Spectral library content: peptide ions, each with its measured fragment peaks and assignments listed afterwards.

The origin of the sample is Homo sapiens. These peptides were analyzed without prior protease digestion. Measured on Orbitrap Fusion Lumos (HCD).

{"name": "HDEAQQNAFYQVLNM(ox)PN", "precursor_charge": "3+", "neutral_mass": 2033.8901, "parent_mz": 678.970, "mz": [110.071, 112.051, 114.433, 120.081, 129.102, 131.533, 132.102, 136.062, 136.076, 144.447, 152.057, 166.053, 166.086, 178.213, 178.222, 181.097, 182.081, 201.123, 211.146, 213.087, 215.138, 226.119, 227.102, 227.175, 228.134, 230.113, 257.070, 283.143, 288.136, 292.130, 366.129, 375.170, 377.148, 385.172, 403.181, 412.170, 447.688, 453.166, 538.250, 548.235, 566.246, 581.233, 621.311, 640.356, 660.842, 662.271, 673.686, 696.864, 709.291, 745.424, 823.328, 844.490, 878.340, 894.368, 1034.533, 1041.438, 1204.505, 1332.569], "i": [20, 9, 6, 82, 30, 9, 10, 12, 92, 10, 17, 17, 13, 18, 25, 21, 19, 18, 11, 18, 11, 12, 11, 17, 13, 100, 11, 15, 15, 20, 12, 21, 16, 12, 17, 26, 58, 14, 29, 22, 32, 32, 12, 13, 14, 19, 16, 19, 18, 17, 17, 16, 14, 64, 16, 36, 18, 14], "label": ["imm(H)", "", "", "imm(F)", "", "", "", "", "imm(Y)", "", "", "", "", "", "", "", "", "", "", "y2-17", "", "", "", "", "int QV", "y2", "", "", "", "int YQ", "", "int LNM(ox)", "y3", "", "", "b7^2", "b8^2", "b4", "", "", "", "b5", "", "", "", "", "", "", "b6", "", "b7", "", "", "b8", "", "b9", "b10", "b11"]}
Assignment confidence: confident, 99%

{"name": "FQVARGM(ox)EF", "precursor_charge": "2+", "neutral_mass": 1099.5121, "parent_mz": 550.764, "mz": [110.071, 120.081, 129.102, 132.102, 136.076, 165.102, 166.086, 173.092, 178.213, 182.081, 183.076, 183.113, 201.123, 216.097, 221.084, 226.119, 231.113, 239.095, 242.081, 248.140, 259.107, 266.124, 276.134, 277.118, 295.129, 362.156, 369.122, 375.202, 380.168, 418.109, 436.223, 436.718, 468.224, 478.740, 501.247, 509.765, 510.270, 518.349, 518.762, 533.247, 590.304, 655.284, 659.328, 660.312, 662.327, 726.323, 734.369, 752.327, 761.395, 774.400, 805.397, 806.399, 807.390, 825.393, 855.434, 871.442, 872.429, 873.474, 889.454, 918.403, 934.435, 936.425, 952.483, 953.446], "i": [7, 92, 14, 4, 17, 42, 18, 24, 3, 8, 4, 5, 7, 5, 6, 3, 5, 7, 5, 4, 20, 4, 59, 16, 4, 5, 5, 5, 10, 4, 5, 4, 14, 3, 6, 3, 18, 4, 5, 10, 11, 6, 5, 9, 17, 35, 4, 6, 61, 5, 4, 7, 5, 100, 6, 4, 10, 10, 6, 3, 7, 15, 4, 10], "label": ["", "imm(F)", "", "", "", "", "y1", "", "", "", "", "", "", "", "", "", "", "", "", "a2", "b2-17", "", "b2", "y2-18", "y2", "", "", "b3", "", "", "", "", "b8^2", "", "", "", "", "", "parent-64^2", "", "", "y5", "", "", "y6-64", "y6", "", "", "y7-64", "", "", "b7", "", "y7", "", "b8-64", "", "", "y8-64", "", "", "y8-17", "", "y8"]}
Assignment confidence: confident, 99%

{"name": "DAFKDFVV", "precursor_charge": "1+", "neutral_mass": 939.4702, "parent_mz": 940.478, "mz": [110.071, 114.918, 120.081, 120.680, 129.102, 129.165, 131.934, 136.062, 136.076, 144.999, 150.736, 159.077, 160.211, 162.275, 178.213, 178.221, 183.149, 187.071, 192.408, 199.107, 201.123, 226.119, 229.119, 231.149, 233.127, 235.107, 244.129, 263.102, 276.171, 289.117, 293.113, 334.140, 351.165, 362.171, 373.188, 380.196, 391.198, 419.193, 426.196, 431.196, 432.194, 462.234, 490.230, 490.264, 558.930, 559.251, 577.262, 589.261, 607.346, 637.335, 647.321, 696.332, 724.330, 778.373, 795.405, 823.399, 826.515, 827.516], "i": [3, 4, 50, 4, 100, 5, 5, 5, 12, 4, 5, 6, 6, 5, 8, 11, 8, 9, 6, 6, 6, 23, 6, 9, 6, 11, 22, 15, 39, 7, 10, 12, 9, 21, 8, 6, 39, 10, 8, 6, 8, 17, 8, 27, 6, 32, 89, 8, 17, 18, 6, 24, 60, 6, 12, 19, 8, 15], "label": ["", "", "imm(F)", "", "", "", "", "", "", "", "", "a2", "", "", "", "", "", "b2", "", "", "", "", "", "", "", "", "", "", "", "", "", "b3", "", "int DFV", "", "", "int FKD", "", "", "", "", "b4", "", "int KDFV", "", "b5-18", "b5", "", "y5", "", "", "a6", "b6", "", "a7", "b7", "", ""]}
Assignment confidence: confident, 99%

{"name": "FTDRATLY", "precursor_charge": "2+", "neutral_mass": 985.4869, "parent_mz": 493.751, "mz": [116.071, 120.081, 129.102, 132.102, 136.076, 165.055, 176.107, 182.081, 187.144, 201.123, 203.118, 214.086, 215.139, 219.134, 221.129, 231.113, 249.123, 279.137, 295.111, 295.165, 300.192, 332.109, 332.675, 337.667, 346.671, 380.211, 388.738, 389.216, 396.724, 411.151, 418.794, 420.737, 428.724, 437.728, 444.744, 453.266, 461.245, 462.272, 484.340, 485.266, 520.251, 540.194, 545.268, 558.205, 563.294, 591.290, 623.354, 648.307, 658.352, 661.330, 664.342, 669.237, 674.326, 687.247, 692.337, 693.430, 733.399, 738.379, 761.394, 777.426, 787.410, 805.421, 839.427, 849.409], "i": [7, 95, 17, 28, 63, 55, 17, 100, 14, 6, 7, 18, 10, 11, 22, 9, 8, 12, 7, 15, 9, 5, 10, 11, 6, 10, 8, 23, 6, 11, 9, 12, 7, 13, 10, 5, 5, 57, 7, 7, 11, 13, 7, 7, 6, 10, 9, 19, 12, 9, 26, 8, 41, 27, 94, 28, 15, 63, 30, 81, 11, 92, 67, 10], "label": ["", "imm(F)", "", "", "imm(Y)", "", "", "y1", "int TL-28", "", "", "", "int TL", "", "a2", "b2-18", "b2", "", "", "y2", "", "", "", "b6-18^2", "b6^2", "", "", "", "", "", "", "", "", "", "", "", "", "", "", "", "b4", "", "", "", "a5", "b5", "y5", "", "", "", "a6", "", "b6-18", "", "b6", "", "", "y6", "", "a7", "b7-18", "b7", "y7", ""]}
Assignment confidence: confident, 99%